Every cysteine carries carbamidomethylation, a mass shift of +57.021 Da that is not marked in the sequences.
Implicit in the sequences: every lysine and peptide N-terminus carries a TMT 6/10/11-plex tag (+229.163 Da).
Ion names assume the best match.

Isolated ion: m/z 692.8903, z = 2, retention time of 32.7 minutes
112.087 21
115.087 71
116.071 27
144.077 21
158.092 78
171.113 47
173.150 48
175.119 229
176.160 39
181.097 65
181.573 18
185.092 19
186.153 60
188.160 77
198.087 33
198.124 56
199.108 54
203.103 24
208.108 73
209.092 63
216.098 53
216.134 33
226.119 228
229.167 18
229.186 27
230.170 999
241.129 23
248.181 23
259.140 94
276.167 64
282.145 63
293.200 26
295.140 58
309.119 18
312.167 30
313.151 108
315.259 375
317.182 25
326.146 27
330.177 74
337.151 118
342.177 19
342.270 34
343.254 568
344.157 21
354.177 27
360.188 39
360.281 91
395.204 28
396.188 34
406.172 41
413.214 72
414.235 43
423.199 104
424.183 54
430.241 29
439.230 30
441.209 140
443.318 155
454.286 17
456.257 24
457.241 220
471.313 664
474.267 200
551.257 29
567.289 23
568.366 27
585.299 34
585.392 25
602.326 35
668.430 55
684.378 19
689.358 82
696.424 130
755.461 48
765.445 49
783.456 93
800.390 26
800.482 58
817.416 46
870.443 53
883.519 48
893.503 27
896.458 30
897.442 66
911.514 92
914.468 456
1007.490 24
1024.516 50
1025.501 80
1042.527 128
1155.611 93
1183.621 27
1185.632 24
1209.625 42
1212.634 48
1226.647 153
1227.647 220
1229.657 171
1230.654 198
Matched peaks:
112.087 R-NH3 immonium
158.092 y1-NH3
171.113 int PT-CO
175.119 y1
181.097 int PT-H2O
185.092 int TT-H2O
198.087 int QS-H2O
198.124 int QP-CO
199.108 int PT
203.103 int TT
216.098 int QS
226.119 int QP
230.170 cleaved tag
259.140 y2-NH3
276.167 y2
295.140 int PQS-H2O
313.151 int PQS
315.259 a1
326.146 int QSQ-H2O
343.254 b1
344.157 int QSQ
354.177 int QPQ
360.188 y3-NH3
441.209 int QPQS
443.318 a2
454.286 b2-NH3
456.257 y4-H2O
457.241 y4-NH3
471.313 b2
474.267 y4
568.366 b3
585.299 y5-NH3
602.326 y5
668.430 a4
684.378 prec-NH3++
689.358 y6
696.424 b4
755.461 a5
765.445 b5-H2O
783.456 b5
800.390 y7-NH3
817.416 y7
883.519 a6
893.503 b6-H2O
896.458 y8-H2O
897.442 y8-NH3
911.514 b6
914.468 y8
1024.516 y9-H2O
1025.501 y9-NH3
1042.527 y9
Interpretation: LQPQSQPTTR
Confidence: 99%
Formula: C56[13C]4H102N17[15N]O19 | Calculated mass: 1383.7673 Da | Share of listed intensity explained: 70% | Bonds covered: 8 of 9 | Protein match: Protein bassoon (Bsn, O88737) | Location: 3814-3823 | Protein's organism: Mus musculus

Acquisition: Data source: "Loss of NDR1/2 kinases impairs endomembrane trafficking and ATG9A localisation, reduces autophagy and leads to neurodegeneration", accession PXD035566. The material is from Mus musculus. The study asks how loss of the kinases NDR1 and NDR2 in neurons affects brain proteostasis, endocytosis and autophagy. Hippocampi from five neuron-specific Ndr1/2 double knockout mice and five control littermates at postnatal day 20 were TMT 10-plex labelled and analysed for total proteome and phosphoproteome. Only two runs are deposited: one high-pH fraction of the total proteome acquired with two fragmentation methods. Recorded for this sample: strain: C57BL/6J background; material: hippocampus; time: postnatal day 20; extract: total proteome (phospho-enrichment flow-through), high-pH reversed-phase fraction; tmt mix: 5 control and 5 Ndr1/2 double knockout hippocampi; fraction: high-pH fraction 4. Enzyme used for proteolysis: trypsin. The measurements used Orbitrap Eclipse as the mass spectrometer and HCD for fragmentation.